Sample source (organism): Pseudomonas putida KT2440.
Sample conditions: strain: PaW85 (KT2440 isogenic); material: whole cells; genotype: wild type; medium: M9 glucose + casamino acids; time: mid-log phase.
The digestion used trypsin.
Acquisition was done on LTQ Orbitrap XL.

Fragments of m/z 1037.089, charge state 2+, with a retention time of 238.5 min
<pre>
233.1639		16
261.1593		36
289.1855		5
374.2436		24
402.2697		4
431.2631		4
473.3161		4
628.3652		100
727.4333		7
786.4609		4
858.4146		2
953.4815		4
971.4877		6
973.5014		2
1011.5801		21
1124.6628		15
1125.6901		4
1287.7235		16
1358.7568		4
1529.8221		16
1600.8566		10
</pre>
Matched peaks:
233.1639 → a2
261.1593 → b2
289.1855 → y3
374.2436 → b3
402.2697 → y4
473.3161 → b4
628.3652 → y6
727.4333 → y7
1011.5801 → y10
1124.6628 → y11
1287.7235 → y12
1358.7568 → y13
1529.8221 → y15
1600.8566 → y16
First choice: FIIVAGNAYLGNLVPELAAK
Probability correct: 0.99
Next best: n/a
Molecular formula: C98H157N23O26
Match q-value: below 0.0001
From protein: Gamma-glutamylputrescine oxidase (puuB, Q88K44)
Organism: Pseudomonas putida
Precursor neutral mass: 2072.163 Da
Stretches of unproven order: F1-I2, G6-N7, G11-L13, P15-E16, A18-K20